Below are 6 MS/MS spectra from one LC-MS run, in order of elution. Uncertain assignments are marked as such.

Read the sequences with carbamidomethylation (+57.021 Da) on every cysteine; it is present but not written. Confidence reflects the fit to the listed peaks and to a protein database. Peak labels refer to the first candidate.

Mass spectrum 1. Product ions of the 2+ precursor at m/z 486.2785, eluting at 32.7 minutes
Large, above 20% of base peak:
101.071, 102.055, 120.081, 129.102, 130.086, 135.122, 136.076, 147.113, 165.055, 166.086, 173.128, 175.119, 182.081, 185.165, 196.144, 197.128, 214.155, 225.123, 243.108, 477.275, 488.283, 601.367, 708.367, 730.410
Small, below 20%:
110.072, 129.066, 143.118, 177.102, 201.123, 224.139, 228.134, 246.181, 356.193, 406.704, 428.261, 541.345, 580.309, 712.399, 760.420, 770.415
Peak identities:
- y1, 147.113
- y2, 246.181
- y4, 488.283
- y5, 601.367
- y6, 730.410
- y1-H2O, 129.102
- y1-NH3, 130.086
- y6-H2O, 712.399
- b2-H2O, 224.139
- b2-NH3, 225.123
- b5-H2O, 580.309
- b6-H2O, 708.367
- a1, 101.071
- a2, 214.155
- p-H2O++, 477.275
- internal-LNQ, 356.193
- imm E, 102.055
Ranked matches:
1) QLELNQVK | confident
Modifications: none
Calculated mass: 970.5447 Da
Matched intensity: 40%
Bonds covered: 5 of 7
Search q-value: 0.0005
Neutral mass: 970.542 Da

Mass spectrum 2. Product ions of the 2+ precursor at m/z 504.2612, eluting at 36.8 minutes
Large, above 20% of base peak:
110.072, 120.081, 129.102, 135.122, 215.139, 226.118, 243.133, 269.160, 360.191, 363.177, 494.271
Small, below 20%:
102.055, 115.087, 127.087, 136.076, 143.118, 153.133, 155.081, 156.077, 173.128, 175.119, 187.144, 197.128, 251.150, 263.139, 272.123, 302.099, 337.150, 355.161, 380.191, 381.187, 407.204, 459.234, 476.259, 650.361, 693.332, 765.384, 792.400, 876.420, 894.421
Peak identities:
- y2, 269.160
- y4, 494.271
- y6, 650.361
- y7, 765.384
- b2, 243.133
- b8, 876.420
- y2-H2O, 251.150
- y3-NH3, 380.191
- y4-H2O, 476.259
- a2, 215.139
- internal-VP, 197.128
- internal-PQ, 226.118
- internal-DGV, 272.123
- internal-EDG, 302.099
- internal-PQH, 363.177
- imm E, 102.055
- imm H, 110.072
Ranked matches:
1) IEDGVPQHL | confident
Modifications: none
Calculated mass: 1006.5084 Da
Matched intensity: 59%
Bonds covered: 5 of 8
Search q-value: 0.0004
Protein's organism: Mus musculus
Neutral mass: 1006.508 Da

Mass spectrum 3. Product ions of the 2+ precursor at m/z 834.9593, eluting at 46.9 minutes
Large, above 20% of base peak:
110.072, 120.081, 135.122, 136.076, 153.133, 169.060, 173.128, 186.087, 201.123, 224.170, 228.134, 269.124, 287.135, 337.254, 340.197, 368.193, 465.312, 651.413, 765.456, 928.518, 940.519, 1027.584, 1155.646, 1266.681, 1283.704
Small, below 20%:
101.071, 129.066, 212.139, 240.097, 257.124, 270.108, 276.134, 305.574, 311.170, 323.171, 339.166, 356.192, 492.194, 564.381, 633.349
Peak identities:
- y1, 153.133
- y2, 224.170
- y3, 337.254
- y5, 465.312
- y6, 564.381
- y7, 651.413
- y8, 765.456
- y9, 928.518
- y10, 1027.584
- y11, 1155.646
- y12, 1283.704
- b2, 186.087
- b3, 287.135
- y1-H2O, 135.122
- y12-NH3, 1266.681
- y12-H2O++, 633.349
- b2-NH3, 169.060
- b3-H2O, 269.124
- b3-NH3, 270.108
- b4-H2O, 368.193
- internal-GA, 129.066
- internal-TV-CO, 173.128
- internal-TV, 201.123
- internal-VQ, 228.134
- internal-QQ, 257.124
- internal-VQQ, 356.192
- imm Q, 101.071
- imm Y, 136.076
Ranked matches:
1) GQTVQQVYNSVGALAK[Label:13C(6)] | fairly confident
Modifications: a heavy SILAC label on K16
Calculated mass: 1667.8938 Da
Matched intensity: 78%
Bonds covered: 13 of 15
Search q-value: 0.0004
Neutral mass: 1667.904 Da

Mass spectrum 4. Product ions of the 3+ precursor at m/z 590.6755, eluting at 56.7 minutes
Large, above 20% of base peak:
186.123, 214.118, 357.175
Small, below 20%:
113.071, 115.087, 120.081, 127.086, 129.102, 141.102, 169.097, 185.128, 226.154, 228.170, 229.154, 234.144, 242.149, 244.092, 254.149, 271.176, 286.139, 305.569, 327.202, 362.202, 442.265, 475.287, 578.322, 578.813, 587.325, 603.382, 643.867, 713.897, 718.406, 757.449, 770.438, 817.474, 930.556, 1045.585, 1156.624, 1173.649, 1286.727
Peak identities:
- y2, 234.144
- y3, 362.202
- y4, 475.287
- y5, 603.382
- y6, 718.406
- y7, 817.474
- y8, 930.556
- y9, 1045.585
- y10, 1173.649
- y10++, 587.325
- y11, 1286.727
- y11++, 643.867
- b2, 214.118
- b3, 327.202
- y1-H2O, 129.102
- y10-NH3, 1156.624
- y10-H2O++, 578.322
- y10-NH3++, 578.813
- a2, 186.123
- internal-LQ, 242.149
- internal-QD, 244.092
- internal-LQD, 357.175
Ranked matches:
1) NVLRLQDLVDKLQSK at M+1 | tentative
2) N[Deamidated]VLRLQDLVDKLQSK | doubtful
A deamidated peptide is hard to tell from a heavier isotope of the unmodified one.
Protein's organism: Mus musculus
Neutral mass: 1769.005 Da (M+1 peak)

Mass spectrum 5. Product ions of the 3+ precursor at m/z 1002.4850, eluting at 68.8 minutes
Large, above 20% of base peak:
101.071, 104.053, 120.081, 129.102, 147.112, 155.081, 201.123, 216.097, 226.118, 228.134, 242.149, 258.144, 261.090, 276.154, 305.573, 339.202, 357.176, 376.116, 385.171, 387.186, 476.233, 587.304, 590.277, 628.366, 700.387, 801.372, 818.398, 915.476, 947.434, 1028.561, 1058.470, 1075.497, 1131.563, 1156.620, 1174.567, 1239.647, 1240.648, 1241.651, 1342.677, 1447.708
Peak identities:
- y1, 147.112
- y2, 276.154
- y4, 476.233
- y7, 818.398
- y8, 947.434
- y9, 1075.497
- y10, 1174.567
- b5, 587.304
- b6, 700.387
- b8, 915.476
- b9, 1028.561
- b10, 1156.620
- b12, 1342.677
- y1-H2O, 129.102
- y2-H2O, 258.144
- y3-H2O, 387.186
- y7-NH3, 801.372
- y9-NH3, 1058.470
- internal-VQE, 357.176
- internal-MED, 376.116
- imm Q, 101.071
- imm M, 104.053
Ranked matches:
1) KLETDISQIQGEMEDIVQEARN[Deamidated]AEEK at M+1 | fairly confident
Modifications: deamidation on N22
Calculated mass: 3003.4343 Da
Matched intensity: 50%
Bonds covered: 13 of 25
Neutral mass: 3004.433 Da (M+1 peak)

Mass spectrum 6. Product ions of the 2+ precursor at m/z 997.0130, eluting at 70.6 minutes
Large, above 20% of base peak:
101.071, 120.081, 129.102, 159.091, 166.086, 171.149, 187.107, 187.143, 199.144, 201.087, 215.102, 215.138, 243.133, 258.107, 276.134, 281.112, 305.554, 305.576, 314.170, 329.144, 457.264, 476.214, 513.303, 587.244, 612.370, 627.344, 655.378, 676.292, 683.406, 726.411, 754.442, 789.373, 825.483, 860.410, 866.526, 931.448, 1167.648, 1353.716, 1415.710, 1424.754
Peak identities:
- y1, 166.086
- y2, 281.112
- b2, 201.087
- b4, 476.214
- b6, 676.292
- b7, 789.373
- b8, 860.410
- b9, 931.448
- b14, 1415.710
- b5-H2O, 587.244
- internal-EAL, 314.170
- internal-QEA, 329.144
- imm Q, 101.071
- imm F, 120.081
Ranked matches:
1) EAFQEALAAAGDKLVVVDF | confident
Modifications: none
Calculated mass: 1992.0204 Da
Matched intensity: 39%
Bonds covered: 9 of 18
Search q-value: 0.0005
Protein's organism: Mus musculus
Neutral mass: 1992.011 Da

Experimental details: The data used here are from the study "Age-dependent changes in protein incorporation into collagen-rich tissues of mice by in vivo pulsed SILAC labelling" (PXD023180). Taxon: Mus musculus. Sample details: treatment: pulsed SILAC heavy lysine diet. The digesting enzyme was trypsin. Which fragmentation method? HCD.